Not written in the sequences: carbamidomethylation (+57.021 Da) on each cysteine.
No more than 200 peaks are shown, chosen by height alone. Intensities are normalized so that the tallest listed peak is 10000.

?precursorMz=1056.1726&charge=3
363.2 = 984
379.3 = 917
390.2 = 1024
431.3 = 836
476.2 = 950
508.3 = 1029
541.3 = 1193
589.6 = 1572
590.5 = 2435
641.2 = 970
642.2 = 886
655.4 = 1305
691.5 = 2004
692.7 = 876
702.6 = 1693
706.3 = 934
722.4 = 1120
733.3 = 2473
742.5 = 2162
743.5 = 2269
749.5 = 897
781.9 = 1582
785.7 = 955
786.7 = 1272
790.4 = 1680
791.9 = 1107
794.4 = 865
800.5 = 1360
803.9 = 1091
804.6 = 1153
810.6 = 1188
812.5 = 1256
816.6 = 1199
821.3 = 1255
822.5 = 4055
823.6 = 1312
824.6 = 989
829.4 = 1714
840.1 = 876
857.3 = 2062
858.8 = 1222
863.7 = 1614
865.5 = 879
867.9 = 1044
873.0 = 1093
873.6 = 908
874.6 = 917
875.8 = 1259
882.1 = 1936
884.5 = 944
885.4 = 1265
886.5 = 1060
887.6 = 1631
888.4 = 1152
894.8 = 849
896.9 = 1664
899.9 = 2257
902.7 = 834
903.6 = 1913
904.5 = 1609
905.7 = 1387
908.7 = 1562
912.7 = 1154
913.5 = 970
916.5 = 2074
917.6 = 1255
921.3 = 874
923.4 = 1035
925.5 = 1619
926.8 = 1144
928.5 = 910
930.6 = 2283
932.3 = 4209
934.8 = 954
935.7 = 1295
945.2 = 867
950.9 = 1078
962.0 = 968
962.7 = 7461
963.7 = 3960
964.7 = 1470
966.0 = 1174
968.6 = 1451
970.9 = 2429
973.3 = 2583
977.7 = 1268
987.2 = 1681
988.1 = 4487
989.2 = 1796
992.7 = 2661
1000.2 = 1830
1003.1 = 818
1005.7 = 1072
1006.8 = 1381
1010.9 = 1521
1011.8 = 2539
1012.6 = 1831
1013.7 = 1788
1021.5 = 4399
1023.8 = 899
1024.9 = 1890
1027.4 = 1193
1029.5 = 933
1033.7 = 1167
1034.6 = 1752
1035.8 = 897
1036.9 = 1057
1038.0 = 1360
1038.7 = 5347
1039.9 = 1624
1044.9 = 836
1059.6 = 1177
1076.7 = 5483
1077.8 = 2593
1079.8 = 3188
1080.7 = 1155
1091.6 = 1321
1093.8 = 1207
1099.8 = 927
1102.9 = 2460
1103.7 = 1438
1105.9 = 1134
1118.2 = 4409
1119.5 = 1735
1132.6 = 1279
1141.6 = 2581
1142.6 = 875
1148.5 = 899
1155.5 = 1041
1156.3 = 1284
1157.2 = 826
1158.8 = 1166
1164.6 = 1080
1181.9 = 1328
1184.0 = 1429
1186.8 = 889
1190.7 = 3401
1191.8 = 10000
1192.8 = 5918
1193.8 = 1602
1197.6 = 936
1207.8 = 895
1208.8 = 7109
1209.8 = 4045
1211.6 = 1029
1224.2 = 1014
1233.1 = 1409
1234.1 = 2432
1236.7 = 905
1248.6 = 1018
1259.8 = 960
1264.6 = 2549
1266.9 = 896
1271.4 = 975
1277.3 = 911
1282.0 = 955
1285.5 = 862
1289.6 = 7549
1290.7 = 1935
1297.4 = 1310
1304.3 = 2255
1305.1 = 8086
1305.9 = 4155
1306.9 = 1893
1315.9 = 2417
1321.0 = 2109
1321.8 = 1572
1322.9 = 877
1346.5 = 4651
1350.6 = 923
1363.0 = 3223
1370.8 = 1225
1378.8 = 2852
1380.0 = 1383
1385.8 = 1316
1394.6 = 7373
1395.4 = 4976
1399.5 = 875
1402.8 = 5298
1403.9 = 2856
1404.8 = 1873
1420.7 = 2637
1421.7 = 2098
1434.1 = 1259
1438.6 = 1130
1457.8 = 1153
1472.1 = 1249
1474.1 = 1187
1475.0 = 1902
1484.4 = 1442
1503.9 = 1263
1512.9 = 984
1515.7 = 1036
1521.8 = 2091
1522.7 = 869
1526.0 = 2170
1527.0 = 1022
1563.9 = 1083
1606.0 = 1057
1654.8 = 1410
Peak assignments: 1289.6 is b23++, 962.7 is y8+, 1394.6 is y24++, 1402.8 is b25++, 1346.5 is y23++ or b24++, 988.1 is b18++, 963.7 is y8+ 13C, 882.1 is b16++, 702.6 is y6+, 589.6 is y5+, 885.4 is b8+, 1474.1 is y26++, 1033.7 is y18++, 1438.6 is y25++, 363.2 is y3+, 379.3 is b4+, 865.5 is y7+
Possible sequences:
- GYASPYM[Oxidation]VTDSDKMEAVLDN[Deamidated]PYILITDK	0.60
Precursor neutral mass: 3165.496 Da

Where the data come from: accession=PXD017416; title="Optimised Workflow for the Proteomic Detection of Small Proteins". The biological material was derived from Bacillus subtilis subsp. subtilis str. 168. The sample: strain: 168 trp+; material: cells; extract: trypsin digest; method: LTQ Orbitrap Elite, CID. The enzyme used for digestion was trypsin. How were the ions fragmented? By CID. The fragment scans are low resolution (about ±0.5 m/z).